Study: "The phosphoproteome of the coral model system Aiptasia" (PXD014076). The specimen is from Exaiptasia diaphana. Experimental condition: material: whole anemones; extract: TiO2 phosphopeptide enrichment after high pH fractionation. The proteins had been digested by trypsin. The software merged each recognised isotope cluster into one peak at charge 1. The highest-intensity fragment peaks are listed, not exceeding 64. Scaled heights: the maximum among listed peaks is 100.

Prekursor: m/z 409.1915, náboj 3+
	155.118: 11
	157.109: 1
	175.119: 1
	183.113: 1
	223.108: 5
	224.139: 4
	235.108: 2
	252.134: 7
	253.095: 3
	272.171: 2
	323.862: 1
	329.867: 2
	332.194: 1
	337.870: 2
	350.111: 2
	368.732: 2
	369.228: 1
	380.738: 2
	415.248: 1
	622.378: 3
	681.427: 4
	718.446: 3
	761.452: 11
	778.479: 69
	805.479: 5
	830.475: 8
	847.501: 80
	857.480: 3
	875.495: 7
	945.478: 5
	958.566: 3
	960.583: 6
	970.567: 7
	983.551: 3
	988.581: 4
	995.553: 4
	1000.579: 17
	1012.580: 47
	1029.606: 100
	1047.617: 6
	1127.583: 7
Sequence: S(ph)IS(ph)PPRRPR (prob. 99%)
Mods: phosphorylation on S1 and phosphorylation on S3
Molecular formula: C45H82N18O18P2
Precursor error: -0.2 ppm
Matched intensity: 41%
Backbone bonds with an ion: 5 of 8
Protein: Uncharacterized protein (A0A913XY91)
Location: 158-166
Organism: Exaiptasia diaphana
Order taken from the database: S1-I2, P5-R7
Peaks accounted for:
	155.118: 11 = n/a
	157.109: 1 = y1-H2O
	175.119: 1 = y1
	183.113: 1 = b2-H3PO4
	223.108: 5 = n/a
	224.139: 4 = n/a
	235.108: 2 = n/a
	252.134: 7 = n/a
	253.095: 3 = a2
	272.171: 2 = y2
	323.862: 1 = n/a
	329.867: 2 = n/a
	332.194: 1 = n/a
	337.870: 2 = n/a
	350.111: 2 = b3-H3PO4
	368.732: 2 = n/a
	369.228: 1 = n/a
	380.738: 2 = n/a
	415.248: 1 = n/a
	622.378: 3 = n/a
	681.427: 4 = y5
	718.446: 3 = n/a
	761.452: 11 = y6-NH3
	778.479: 69 = y6
	805.479: 5 = n/a
	830.475: 8 = n/a
	847.501: 80 = y7-H3PO4
	857.480: 3 = n/a
	875.495: 7 = n/a
	945.478: 5 = y7
	958.566: 3 = n/a
	960.583: 6 = y8-H3PO4
	970.567: 7 = n/a
	983.551: 3 = n/a
	988.581: 4 = n/a
	995.553: 4 = n/a
	1000.579: 17 = n/a
	1012.580: 47 = n/a
	1029.606: 100 = n/a
	1047.617: 6 = n/a
	1127.583: 7 = n/a